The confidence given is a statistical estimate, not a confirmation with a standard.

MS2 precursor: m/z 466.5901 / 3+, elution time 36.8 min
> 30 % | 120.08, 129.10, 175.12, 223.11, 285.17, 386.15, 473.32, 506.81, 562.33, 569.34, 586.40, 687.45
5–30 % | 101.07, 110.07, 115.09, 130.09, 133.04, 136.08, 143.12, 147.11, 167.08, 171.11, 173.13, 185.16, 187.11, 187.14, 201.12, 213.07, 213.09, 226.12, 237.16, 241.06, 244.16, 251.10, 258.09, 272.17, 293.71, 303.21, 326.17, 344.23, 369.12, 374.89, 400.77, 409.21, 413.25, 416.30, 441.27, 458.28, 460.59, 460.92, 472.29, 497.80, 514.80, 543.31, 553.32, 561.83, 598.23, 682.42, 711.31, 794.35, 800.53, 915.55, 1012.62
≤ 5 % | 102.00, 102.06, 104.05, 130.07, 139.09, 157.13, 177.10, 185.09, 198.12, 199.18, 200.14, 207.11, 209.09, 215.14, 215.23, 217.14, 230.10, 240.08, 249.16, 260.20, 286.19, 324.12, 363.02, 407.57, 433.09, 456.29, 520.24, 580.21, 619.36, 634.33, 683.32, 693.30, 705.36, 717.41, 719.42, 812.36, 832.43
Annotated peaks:
  101.07 imm Q
  133.04 a1
  143.12 internal LG-28
  171.11 internal LG
  175.12 y1
  185.09 internal PD-28
  187.14 internal LT-28
  198.12 internal PQ-28
  200.14 y3-17(2+)
  213.09 internal PD
  215.14 internal LT
  226.12 internal PQ
  230.10 a2
  237.16 y4(2+)
  240.08 b2-18
  258.09 b2
  286.19 y2-17
  293.71 y5(2+)
  303.21 y2
  326.17 internal PDL
  344.23 y6(2+)
  369.12 b3-17
  386.15 b3
  400.77 y7(2+)
  413.25 y11(3+)
  416.30 y3
  456.29 y4-17
  458.28 y8(2+)
  460.59 precursor-18(3+)
  460.92 precursor-17(3+)
  473.32 y4
  497.80 y9-18(2+)
  506.81 y9(2+)
  561.83 y10-18(2+)
  562.33 y10-17(2+)
  580.21 b5-18
  586.40 y5
  598.23 b5
  619.36 y11(2+)
  683.32 a6
  687.45 y6
  693.30 b6-18
  711.31 b6
  794.35 b7-18
  800.53 y7
  812.36 b7
  915.55 y8
  1012.62 y9
Sequence: C[Carbamidomethyl]PQPDLTLGLKR (prob. 0.99)
Monoisotopic mass: 1396.7497 Da
Explained intensity: 58%
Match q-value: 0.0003
Residues the ladder does not order: none

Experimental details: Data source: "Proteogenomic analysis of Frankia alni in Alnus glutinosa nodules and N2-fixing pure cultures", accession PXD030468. Digestion: trypsin. Mass spectrometer used: Q Exactive HF.